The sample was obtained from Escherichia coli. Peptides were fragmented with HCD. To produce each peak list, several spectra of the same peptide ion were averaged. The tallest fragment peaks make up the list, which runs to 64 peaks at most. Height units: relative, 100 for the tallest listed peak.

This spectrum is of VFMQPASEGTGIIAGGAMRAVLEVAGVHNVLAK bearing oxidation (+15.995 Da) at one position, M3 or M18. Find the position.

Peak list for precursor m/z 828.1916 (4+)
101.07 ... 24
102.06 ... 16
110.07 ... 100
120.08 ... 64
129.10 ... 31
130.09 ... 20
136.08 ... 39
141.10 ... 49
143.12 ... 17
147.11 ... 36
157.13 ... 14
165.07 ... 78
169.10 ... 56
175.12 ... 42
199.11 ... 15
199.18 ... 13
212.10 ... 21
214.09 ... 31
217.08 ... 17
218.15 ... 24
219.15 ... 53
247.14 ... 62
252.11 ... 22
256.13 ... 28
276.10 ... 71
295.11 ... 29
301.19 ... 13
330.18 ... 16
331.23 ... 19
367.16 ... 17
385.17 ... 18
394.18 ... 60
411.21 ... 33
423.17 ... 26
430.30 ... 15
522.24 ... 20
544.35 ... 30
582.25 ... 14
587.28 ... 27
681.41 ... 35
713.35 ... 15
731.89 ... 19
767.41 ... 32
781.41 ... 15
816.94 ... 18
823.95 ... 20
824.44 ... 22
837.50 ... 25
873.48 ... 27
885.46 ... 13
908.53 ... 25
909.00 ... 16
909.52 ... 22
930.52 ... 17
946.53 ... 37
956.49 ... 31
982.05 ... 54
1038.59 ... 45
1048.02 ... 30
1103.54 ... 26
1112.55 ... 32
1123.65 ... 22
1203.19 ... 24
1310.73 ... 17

The assignment to M3 agrees with b3 at 394.18, y20(2+) at 982.05 and y21(2+) at 1038.59, while the assignment to M18 does not. M3 is the site: VFM[Oxidation]QPASEGTGIIAGGAMRAVLEVAGVHNVLAK.

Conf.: very strong, 99%
Peak identities: {"101.07": "immonium Q", "102.06": "immonium E", "110.07": "immonium H", "120.08": "immonium F", "129.10": "y1-H2O", "130.09": "y1-NH3", "141.10": "internal-PA-CO", "147.11": "y1", "169.10": "internal-PA", "217.08": "internal-SE", "218.15": "y2", "219.15": "a2", "247.14": "b2", "252.11": "internal-HN", "256.13": "internal-PAS", "276.10": "internal-M[Oxidation]Q", "295.11": "internal-FM[Oxidation]", "330.18": "b3-CH4SO", "331.23": "y3", "385.17": "internal-PASE", "394.18": "b3", "423.17": "internal-FM[Oxidation]Q", "430.30": "y4", "522.24": "b4", "544.35": "y5", "681.41": "y6", "837.50": "y8", "908.53": "y9", "946.53": "y19(2+)", "982.05": "y20(2+)", "1038.59": "y21(2+)", "1123.65": "y23(2+)", "1310.73": "y27(2+)"}